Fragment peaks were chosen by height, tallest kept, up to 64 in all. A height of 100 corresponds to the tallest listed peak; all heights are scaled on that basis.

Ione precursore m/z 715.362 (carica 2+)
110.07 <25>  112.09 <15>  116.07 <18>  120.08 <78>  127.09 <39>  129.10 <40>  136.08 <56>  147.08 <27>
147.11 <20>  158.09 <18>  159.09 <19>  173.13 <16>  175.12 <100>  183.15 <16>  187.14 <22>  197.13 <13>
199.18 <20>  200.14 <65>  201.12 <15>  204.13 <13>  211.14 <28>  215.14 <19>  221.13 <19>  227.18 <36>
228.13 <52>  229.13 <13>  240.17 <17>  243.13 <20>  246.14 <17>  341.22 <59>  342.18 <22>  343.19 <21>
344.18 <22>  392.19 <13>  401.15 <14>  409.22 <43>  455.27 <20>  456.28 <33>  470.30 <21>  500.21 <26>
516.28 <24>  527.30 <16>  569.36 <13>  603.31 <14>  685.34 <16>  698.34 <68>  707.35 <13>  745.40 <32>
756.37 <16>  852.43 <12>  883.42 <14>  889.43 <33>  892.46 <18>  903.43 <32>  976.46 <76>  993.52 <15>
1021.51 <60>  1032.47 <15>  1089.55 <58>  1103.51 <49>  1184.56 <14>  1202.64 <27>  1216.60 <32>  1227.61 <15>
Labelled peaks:
  175.12 y(1)+
  409.22 y(3)+
  756.37 y(6)+
  903.43 y(7)+
  1032.47 y(8)+
  1103.51 y(9)+
  1216.60 y(10)+
  527.30 b(4)+
  745.40 b(6)+
  892.46 b(7)+
  1021.51 b(8)+
  1184.56 b(9)+
  158.09 y(1)-NH3+
  229.13 y(2)-NH3+
  392.19 y(3)-NH3+
  993.52 a(8)+
  112.09 imm(R-NH3)
  120.08 imm(F)
  136.08 imm(Y)
Ranked matches:
- [Carbamidomethyl]-RIAEFAFEYAR (0.90)
Modifications: carbamidomethylation on the N-terminus | Elemental formula: C66H96N18O18 | Matched intensity: 35% | Cleavages seen: 10 of 10 | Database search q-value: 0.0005 | Source protein: Isocitrate dehydrogenase [NAD] subunit alpha, mitochondrial (Idh3a, Q9D6R2) | Location: 178-188 | Taxon: Mus musculus | Order taken from the database: none

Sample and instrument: The sample originates from Mus musculus. The protein sample was treated with trypsin for digestion. MS/MS on Q Exactive Plus, fragmentation by HCD.